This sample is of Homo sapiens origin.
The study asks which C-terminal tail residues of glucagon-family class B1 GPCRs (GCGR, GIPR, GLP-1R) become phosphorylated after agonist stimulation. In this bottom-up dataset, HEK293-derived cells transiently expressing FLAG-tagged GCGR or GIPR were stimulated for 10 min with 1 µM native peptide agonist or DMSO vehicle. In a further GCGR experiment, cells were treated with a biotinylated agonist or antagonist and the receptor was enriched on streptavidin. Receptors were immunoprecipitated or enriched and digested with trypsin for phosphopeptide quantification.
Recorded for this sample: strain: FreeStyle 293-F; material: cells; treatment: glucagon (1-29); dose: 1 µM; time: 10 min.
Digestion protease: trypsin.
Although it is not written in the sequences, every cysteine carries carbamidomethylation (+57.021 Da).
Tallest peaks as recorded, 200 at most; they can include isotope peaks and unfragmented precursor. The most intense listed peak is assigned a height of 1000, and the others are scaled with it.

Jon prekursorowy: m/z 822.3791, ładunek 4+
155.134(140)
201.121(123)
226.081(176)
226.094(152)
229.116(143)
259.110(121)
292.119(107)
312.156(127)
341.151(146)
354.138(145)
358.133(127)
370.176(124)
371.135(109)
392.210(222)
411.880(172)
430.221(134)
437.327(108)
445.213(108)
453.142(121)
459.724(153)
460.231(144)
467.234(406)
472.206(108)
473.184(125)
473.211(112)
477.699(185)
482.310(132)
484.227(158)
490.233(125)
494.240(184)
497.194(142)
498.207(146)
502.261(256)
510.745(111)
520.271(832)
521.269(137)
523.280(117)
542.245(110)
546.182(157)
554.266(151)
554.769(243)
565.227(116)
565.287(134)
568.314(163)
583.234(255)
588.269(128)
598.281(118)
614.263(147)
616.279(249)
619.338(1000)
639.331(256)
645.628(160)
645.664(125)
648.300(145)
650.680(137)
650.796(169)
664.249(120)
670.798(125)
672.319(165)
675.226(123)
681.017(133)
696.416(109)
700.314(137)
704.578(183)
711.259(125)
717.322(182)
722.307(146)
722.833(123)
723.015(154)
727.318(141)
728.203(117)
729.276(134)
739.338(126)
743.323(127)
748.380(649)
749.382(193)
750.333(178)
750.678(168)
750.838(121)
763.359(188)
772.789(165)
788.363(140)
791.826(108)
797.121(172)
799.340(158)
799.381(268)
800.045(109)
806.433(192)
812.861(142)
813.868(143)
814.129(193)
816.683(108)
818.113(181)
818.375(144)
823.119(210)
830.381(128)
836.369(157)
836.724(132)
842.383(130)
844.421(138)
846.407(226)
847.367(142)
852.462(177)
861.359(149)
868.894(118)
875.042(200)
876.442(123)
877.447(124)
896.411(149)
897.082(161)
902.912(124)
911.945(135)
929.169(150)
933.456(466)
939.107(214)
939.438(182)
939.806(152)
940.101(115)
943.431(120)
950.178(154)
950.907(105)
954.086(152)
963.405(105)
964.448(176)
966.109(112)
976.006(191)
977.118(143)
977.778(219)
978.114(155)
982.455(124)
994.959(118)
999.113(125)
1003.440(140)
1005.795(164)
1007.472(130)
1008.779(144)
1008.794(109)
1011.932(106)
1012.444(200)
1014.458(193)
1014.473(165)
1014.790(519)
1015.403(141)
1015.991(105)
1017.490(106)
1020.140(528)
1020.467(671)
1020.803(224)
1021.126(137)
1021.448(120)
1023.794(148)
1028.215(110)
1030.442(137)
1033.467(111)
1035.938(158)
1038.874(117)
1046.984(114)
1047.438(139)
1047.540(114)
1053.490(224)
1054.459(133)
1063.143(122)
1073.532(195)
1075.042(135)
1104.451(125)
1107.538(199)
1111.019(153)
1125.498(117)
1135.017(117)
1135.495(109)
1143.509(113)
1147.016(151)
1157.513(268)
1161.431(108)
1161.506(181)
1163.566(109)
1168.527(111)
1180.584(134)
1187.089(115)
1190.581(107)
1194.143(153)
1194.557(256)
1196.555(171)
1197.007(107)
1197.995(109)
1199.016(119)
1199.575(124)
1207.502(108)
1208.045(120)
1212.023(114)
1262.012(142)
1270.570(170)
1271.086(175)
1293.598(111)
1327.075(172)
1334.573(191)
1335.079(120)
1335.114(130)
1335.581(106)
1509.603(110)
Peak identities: nothing assigned
Putative peptide: no reliable match
Neutral mass: 3285.487 Da